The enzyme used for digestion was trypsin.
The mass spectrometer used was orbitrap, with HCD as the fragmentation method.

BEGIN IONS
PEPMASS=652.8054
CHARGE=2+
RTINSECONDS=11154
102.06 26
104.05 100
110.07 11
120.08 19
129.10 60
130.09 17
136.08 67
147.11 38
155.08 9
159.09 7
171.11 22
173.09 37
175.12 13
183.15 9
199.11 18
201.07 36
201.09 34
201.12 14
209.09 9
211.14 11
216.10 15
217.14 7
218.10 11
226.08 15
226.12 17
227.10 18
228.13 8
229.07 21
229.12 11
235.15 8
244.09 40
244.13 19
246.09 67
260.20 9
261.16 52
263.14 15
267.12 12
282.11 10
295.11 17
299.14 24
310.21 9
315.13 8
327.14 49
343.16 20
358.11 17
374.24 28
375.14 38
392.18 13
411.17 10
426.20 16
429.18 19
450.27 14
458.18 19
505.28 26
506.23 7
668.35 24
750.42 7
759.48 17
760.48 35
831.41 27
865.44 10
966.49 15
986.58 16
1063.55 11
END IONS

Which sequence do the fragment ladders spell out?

A neutral mass of 1303.596 Da follows from the precursor at m/z 652.8054 with charge 2+.

y ladder as read from the C-terminus, with water plus a proton (19.018) as the base:
y1 147.11: +128.09 = K
y2 261.16: +114.05 = N
y3 374.24: +113.08 = L/I
y4 505.28: +131.04 = M
y5 668.35: +163.07 = Y
y6 831.41: +163.06 = Y
Intact peptide (MH+) less the final y ion: 473.19 = an unread stretch

b ions: N-terminus first, starting mass one proton (1.007):
b2 246.09: +245.08 = maybe M + N; order not shown
b3 375.14: +129.05 = E

Given the precursor mass, the b ion at 375.14 and the y ion at 831.41 break bonds that are 99.06 apart: V

Result: [245.08]EVYYMLNK, incomplete where a mass is shown. Each L may be isoleucine.

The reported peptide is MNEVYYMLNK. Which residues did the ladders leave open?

- MN: calculated 245.083, observed 245.08
Peptide mass: 1303.594 Da (calculated).

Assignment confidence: near certain
Interpreted peaks: imm(E) 102.06 | imm(M) 104.05 | y1-H2O 129.10 | y1-NH3 130.09 | imm(Y) 136.08 | y1 147.11 | a2 218.10 | b2-NH3 229.07 | y2-NH3 244.13 | b2 246.09 | y2 261.16 | internal NEV 343.16 | b3-NH3 358.11 | y3 374.24 | b3 375.14 | internal EVY 392.18 | internal VYY 426.20 | internal YYM 458.18 | y4 505.28 | y5 668.35 | y6 831.41